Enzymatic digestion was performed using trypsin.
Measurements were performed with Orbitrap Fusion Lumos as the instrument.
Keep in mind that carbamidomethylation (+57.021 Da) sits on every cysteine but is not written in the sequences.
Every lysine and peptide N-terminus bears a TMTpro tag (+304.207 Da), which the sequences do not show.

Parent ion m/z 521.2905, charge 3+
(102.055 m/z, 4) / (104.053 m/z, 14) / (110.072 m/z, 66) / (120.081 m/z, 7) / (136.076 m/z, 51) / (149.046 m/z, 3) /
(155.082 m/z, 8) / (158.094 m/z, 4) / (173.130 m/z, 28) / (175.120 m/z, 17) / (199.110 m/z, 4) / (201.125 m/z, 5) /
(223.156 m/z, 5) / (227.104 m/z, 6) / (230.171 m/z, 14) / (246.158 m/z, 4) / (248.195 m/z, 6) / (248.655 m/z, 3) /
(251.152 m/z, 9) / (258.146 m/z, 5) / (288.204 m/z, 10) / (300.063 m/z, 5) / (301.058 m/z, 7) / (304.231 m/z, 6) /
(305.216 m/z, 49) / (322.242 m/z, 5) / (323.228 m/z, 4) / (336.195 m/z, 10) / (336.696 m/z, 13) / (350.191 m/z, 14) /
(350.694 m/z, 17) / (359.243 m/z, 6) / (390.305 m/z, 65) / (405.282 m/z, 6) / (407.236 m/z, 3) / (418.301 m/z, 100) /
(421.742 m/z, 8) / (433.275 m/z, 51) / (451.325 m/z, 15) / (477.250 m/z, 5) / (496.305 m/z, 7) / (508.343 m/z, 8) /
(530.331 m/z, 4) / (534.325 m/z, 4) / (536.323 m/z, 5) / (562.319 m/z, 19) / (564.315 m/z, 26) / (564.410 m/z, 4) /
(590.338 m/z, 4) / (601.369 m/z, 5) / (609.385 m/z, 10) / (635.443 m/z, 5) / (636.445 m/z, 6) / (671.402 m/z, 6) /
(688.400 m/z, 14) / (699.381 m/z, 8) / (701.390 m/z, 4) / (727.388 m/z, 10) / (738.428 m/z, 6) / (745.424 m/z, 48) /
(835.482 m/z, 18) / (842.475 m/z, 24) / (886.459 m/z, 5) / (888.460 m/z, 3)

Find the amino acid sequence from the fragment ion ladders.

A precursor at m/z 521.2905 with charge 3+ means a neutral mass of 1560.850 Da.

y series read C-terminus first; origin at water plus a proton (19.018):
y1 175.120: +156.102 = R
y2 246.158: +71.038 = A
y3 359.243: +113.085 = L/I
y4 496.305: +137.062 = H
y5 609.385: +113.080 = L/I
y6 738.428: +129.043 = E
y7 835.482: +97.054 = P
How far from the last y ion to MH+? 726.37 = a stretch that the mass alone does not identify

With a proton (1.007) as the starting point, the b ladder from the N-terminus reads:
b1 433.275: +432.268 = Q with the terminal +304.21
b2 564.315: +131.040 = M
b3 727.388: +163.073 = Y

The match is QMYPELHIAR (calculated mass 1560.841 Da). Caveat: nothing in these steps tells L from I.

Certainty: 99%
Explained peaks: 102.055 imm E; 104.053 imm M; 110.072 imm H; 136.076 imm Y; 158.094 y1-NH3; 175.120 y1; 246.158 y2; 248.655 y4^2; 305.216 intact tag; 359.243 y3; 405.282 a1; 433.275 b1; 477.250 int. PELH; 496.305 y4; 536.323 a2; 564.315 b2; 609.385 y5; 699.381 a3; 727.388 b3; 738.428 y6; 835.482 y7